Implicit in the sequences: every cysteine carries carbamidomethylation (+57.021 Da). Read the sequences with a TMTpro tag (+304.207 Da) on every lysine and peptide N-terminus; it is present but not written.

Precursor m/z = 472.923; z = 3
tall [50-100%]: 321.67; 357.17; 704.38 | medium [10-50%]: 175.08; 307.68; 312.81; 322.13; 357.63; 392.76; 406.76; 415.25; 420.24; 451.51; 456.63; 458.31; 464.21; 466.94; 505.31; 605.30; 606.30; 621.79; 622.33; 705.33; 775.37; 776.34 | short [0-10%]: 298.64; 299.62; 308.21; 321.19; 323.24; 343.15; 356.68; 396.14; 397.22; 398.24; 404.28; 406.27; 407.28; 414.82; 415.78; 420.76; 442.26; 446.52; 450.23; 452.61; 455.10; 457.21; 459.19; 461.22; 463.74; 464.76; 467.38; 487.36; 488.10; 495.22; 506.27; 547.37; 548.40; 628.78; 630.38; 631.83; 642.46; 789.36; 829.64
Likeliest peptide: VTHAVEWDR - 99%
Chemical formula: C57[13C]7H98N16[15N]2O18; Bond coverage: 6 of 8; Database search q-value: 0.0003; From protein: Uncharacterized protein (KY5_4508, A0A291QDD8); Position in protein: 223-231; Neutral mass: 1415.747 Da
Assignments:
  175.08 y1
  321.67 b3^2
  357.17 b4^2
  404.28 b1
  406.76 b5^2
  456.63 y7^2
  466.94 precursor-H2O^3
  487.36 b2-H2O
  505.31 b2
  506.27 b2+i
  605.30 y4
  606.30 y4+i
  621.79 b8^2
  642.46 b3
  704.38 y5
  705.33 y5+i
  775.37 y6
  776.34 y6+i

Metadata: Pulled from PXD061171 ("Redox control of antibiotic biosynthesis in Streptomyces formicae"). In terms of species, the sample is from Streptomyces formicae. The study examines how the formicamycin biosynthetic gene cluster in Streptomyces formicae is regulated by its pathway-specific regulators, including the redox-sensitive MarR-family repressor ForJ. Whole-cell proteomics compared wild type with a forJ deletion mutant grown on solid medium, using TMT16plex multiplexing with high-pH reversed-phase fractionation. The sample: material: whole-cell biomass; medium: SFM agar; time: 5 days growth. Proteolysis was carried out with trypsin. Spectra from Orbitrap Eclipse, fragmentation method CID. Fragment masses are of low resolution, good to about 0.5 m/z.